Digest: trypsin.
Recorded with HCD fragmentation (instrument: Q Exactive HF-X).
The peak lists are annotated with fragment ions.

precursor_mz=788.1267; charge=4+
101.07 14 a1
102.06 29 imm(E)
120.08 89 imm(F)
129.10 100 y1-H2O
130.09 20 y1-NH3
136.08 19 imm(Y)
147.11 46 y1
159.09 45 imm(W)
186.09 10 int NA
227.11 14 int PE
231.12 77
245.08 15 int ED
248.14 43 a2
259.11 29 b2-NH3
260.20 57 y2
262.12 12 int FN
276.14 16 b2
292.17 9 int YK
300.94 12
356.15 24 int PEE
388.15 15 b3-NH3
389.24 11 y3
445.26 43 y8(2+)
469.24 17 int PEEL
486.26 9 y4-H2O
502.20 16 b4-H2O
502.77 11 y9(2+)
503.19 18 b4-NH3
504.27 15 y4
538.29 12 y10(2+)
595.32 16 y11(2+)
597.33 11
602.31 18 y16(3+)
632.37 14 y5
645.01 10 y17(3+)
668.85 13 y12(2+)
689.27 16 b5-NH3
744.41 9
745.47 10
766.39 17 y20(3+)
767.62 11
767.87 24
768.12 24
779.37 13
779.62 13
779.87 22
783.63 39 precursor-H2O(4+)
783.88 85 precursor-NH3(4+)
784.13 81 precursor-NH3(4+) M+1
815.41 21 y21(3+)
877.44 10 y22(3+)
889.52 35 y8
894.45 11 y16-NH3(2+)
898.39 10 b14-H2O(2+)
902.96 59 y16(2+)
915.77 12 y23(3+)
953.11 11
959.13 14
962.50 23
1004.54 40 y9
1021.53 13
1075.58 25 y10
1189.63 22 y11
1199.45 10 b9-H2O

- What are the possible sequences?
  QFEDWM[Oxidation]NSYKPEELFNADGSLKDELK [99%]

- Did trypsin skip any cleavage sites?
  Yes: after K22 (1 in all).